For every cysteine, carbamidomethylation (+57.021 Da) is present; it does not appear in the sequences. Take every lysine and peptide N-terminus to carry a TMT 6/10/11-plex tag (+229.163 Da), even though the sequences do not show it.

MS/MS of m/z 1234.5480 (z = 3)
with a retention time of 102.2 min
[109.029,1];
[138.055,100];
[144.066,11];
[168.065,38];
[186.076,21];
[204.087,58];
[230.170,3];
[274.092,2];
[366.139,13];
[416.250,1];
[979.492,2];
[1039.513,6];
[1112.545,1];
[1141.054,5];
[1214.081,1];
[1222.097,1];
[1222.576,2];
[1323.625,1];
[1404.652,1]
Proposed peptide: unassigned
Precursor neutral mass: 3700.622 Da

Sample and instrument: The specimen is from Canis lupus familiaris. Sample conditions: material: cerebrospinal fluid. The digesting enzyme was trypsin. Mass spectrometer used: Q Exactive Plus.